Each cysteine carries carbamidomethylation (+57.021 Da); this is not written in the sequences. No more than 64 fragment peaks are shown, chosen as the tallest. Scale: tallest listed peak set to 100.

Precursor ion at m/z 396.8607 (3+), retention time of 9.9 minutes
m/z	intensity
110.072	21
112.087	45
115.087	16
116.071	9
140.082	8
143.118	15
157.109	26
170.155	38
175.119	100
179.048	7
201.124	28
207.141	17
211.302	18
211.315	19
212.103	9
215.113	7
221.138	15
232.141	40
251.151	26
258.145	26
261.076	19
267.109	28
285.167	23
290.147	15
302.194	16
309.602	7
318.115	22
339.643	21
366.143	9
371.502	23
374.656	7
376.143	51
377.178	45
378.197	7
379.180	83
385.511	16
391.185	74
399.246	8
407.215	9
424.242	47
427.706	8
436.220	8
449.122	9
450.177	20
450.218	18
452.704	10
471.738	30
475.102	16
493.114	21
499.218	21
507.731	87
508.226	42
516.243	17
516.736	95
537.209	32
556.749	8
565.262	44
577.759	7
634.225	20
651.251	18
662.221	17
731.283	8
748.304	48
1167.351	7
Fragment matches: 175.119 y1+, 290.147 y2+, 450.177 y3+, 537.209 y4+, 651.251 y5+, 748.304 y6+, 374.656 y6++, 452.704 y7++, 516.736 y8++, 285.167 b2+, 221.138 b3++, 450.218 b7++, 507.731 b8++, 157.109 y1-H2O+, 634.225 y5-NH3+, 731.283 y6-NH3+, 366.143 y6-NH3++, 508.226 y8-NH3++, 424.242 b3-NH3+, 499.218 b8-NH3++, 391.185 prec-NH3+++, 212.103 int. PN, 112.087 immonium R-NH3
Putative peptide: RQRPNSCDR (99%)
Modified residues: only the fixed ones; Precursor error: +2.1 ppm; Matched intensity: 48%; Protein match: Late cornified envelope protein 3D (LCE3D, Q9BYE3); Measured neutral mass: 1187.560 Da; Order not shown by the fragments: none

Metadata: Sample organism: Homo sapiens. The sample: material: stimulated saliva; extract: LysC and trypsin digest; method: nano-LC C18 reversed phase, Q Exactive HF, top12 DDA HCD. The peptides come from proteins digested with trypsin. Fragmentation used: HCD.